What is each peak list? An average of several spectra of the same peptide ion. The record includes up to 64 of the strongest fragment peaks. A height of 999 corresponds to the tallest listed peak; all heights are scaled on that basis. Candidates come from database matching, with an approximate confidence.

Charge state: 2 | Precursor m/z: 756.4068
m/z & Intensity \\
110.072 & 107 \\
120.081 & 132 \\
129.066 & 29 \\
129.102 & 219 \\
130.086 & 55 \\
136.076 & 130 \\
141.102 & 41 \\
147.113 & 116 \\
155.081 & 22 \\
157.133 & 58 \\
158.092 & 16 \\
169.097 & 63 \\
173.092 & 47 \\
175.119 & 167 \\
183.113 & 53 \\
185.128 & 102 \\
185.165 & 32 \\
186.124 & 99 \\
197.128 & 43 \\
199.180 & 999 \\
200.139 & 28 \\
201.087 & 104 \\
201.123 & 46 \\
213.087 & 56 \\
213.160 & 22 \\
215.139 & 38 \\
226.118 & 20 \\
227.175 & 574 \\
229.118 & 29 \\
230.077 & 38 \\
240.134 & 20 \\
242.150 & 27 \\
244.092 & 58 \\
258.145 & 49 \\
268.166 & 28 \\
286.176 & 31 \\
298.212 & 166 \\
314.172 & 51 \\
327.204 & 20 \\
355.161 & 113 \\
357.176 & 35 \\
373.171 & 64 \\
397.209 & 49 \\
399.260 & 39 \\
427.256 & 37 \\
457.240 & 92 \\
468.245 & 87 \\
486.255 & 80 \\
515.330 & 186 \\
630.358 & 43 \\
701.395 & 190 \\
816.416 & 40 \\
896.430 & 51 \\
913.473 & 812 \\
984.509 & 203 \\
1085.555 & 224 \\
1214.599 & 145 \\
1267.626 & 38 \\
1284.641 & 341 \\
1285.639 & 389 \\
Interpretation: LIAETAPDAN[Deamidated]NLLR
Posterior probability: 0.95
Modified residues: deamidation on N10 | Elemental formula: C65H110N18O23 | Source protein: ECA polysaccharide chain length modulation protein (wzzE, P0AG00) | Protein positions: 163-176 | Organism: Escherichia coli | Order not fixed by the main ion series: N11-L13
Marked peaks: int AP-CO 141.102; int TA-H2O 155.081; int IA-CO 157.133; y1-NH3 158.092; int AP 169.097; int TA 173.092; y1 175.119; int IA 185.128; a2 199.180; int AE 201.087; int PD 213.087; b2 227.175; int N[Deamidated]N 230.077; b3 298.212; int IAE 314.172; int APDA 355.161; int AETA 373.171; a4 399.260; b4 427.256; y8²⁺ 457.240; y4 515.330; y5 630.358; y6 701.395; y7 816.416; y8 913.473; y9 984.509; y10 1085.555; y11 1214.599; y12-H2O 1267.626; y12 1285.639

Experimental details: The sample derives from Escherichia coli. Fragmentation: HCD.